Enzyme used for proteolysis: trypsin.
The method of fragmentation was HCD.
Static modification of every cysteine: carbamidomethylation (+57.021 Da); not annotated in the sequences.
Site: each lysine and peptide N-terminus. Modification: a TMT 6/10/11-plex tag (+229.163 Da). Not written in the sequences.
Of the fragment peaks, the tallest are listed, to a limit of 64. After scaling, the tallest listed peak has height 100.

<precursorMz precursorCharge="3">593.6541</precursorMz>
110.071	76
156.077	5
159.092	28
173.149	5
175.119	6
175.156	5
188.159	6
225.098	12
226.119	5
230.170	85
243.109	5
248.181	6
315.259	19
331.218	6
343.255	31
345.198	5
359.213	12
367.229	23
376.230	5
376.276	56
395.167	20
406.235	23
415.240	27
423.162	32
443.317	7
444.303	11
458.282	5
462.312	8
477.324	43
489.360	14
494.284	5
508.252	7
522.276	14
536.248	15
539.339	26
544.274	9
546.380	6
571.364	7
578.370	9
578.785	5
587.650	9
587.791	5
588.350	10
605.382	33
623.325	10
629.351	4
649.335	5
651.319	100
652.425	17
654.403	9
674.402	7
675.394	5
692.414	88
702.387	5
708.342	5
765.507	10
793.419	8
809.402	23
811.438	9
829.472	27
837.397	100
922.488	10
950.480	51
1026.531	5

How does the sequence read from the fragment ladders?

For precursor m/z 593.6541 and charge 3+: neutral mass 1777.940 Da.

The y ions, taken from the C-terminus, build up from water plus a proton (19.018):
y1 376.276: +357.258 = K(+229.16)
y2 477.324: +101.048 = T
y3 605.382: +128.058 = Q
y4 692.414: +87.032 = S
y5 829.472: +137.058 = H
Remainder from the last y ion to MH+: 949.48 = a gap (residues unknown)

b fragments, read from the N-terminus, starting with one proton (1.007):
b1 359.213: +358.206 = E with the terminal +229.16
b2 522.276: +163.063 = Y
b3 651.319: +129.043 = E
b4 837.397: +186.078 = W
b5 950.480: +113.083 = L/I

The matched sequence, EYEWIHSQTK, has a theoretical mass of 1777.940 Da. The ladders do not distinguish L from I.

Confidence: 0.99
Marked peaks:
110.071,imm(H)
159.092,imm(W)
225.098,int. HS
230.170,tag ion
331.218,a1
359.213,b1
376.276,y1
406.235,y5-H2O^2
415.240,y5^2
477.324,y2
494.284,a2
522.276,b2
544.274,b6^2
578.785,b7-H2O^2
587.650,precursor-H2O^3
587.791,b7^2
588.350,y3-NH3
605.382,y3
623.325,a3
651.319,b3
674.402,y4-H2O
675.394,y4-NH3
692.414,y4
809.402,a4
829.472,y5
837.397,b4
922.488,a5
950.480,b5